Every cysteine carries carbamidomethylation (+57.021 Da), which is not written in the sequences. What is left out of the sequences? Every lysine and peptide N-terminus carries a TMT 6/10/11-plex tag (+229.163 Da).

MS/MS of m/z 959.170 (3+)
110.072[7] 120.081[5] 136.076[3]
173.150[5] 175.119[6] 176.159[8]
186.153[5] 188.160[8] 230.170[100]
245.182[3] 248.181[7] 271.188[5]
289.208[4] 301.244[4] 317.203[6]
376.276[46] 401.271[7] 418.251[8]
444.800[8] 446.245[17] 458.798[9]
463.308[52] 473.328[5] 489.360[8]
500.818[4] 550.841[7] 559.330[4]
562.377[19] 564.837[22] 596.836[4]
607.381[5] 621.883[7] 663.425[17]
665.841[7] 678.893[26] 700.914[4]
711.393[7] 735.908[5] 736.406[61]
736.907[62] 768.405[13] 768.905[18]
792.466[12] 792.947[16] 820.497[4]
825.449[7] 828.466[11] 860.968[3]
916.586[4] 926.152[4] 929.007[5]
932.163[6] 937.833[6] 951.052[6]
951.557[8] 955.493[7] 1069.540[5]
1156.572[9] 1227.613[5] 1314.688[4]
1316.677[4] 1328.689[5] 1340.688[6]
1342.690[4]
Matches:
1. SELKM[Oxidation]EIDDLASNM[Dioxidation]ETVSK (90%)
Molecular formula: C112[13C]12H210N25[15N]3O44S2
Explained intensity: 48%
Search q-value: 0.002
Source protein: Myosin-4 (Myh4, Q5SX39)
Protein positions: 1226-1244
Organism: Mus musculus
Neutral mass: 2874.488 Da
Residues the ladder does not order: M5-E6, I7-D9
Peak assignments:
* 230.170 = tag ion
* 289.208 = a1
* 317.203 = b1
* 376.276 = y1
* 418.251 = a2
* 446.245 = b2
* 458.798 = b4^2
* 463.308 = y2
* 559.330 = b3
* 562.377 = y3
* 596.836 = b6^2
* 663.425 = y4
* 768.405 = b9^2
* 768.905 = b9^2 13C
* 792.466 = y5
* 916.586 = b4
* 937.833 = precursor-CH4SO^3
* 955.493 = y6
* 1069.540 = y7
* 1156.572 = y8
* 1227.613 = y9
* 1340.688 = y10

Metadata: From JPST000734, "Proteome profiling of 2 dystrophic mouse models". The biological material was derived from Mus musculus. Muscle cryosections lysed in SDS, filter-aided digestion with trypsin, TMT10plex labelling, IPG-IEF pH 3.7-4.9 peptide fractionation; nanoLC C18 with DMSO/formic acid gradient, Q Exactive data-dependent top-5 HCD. Experimental condition: strain: C57BL/6 background; material: tibialis anterior muscle; health: mixed: healthy and Duchenne muscular dystrophy models; time: 16 weeks of age; multiplexed genotypes: wild type, mdx, mdx52 (3 mice each); fraction: IEF fraction 28. Proteolysis was carried out with trypsin. MS/MS on Q Exactive, fragmentation by HCD.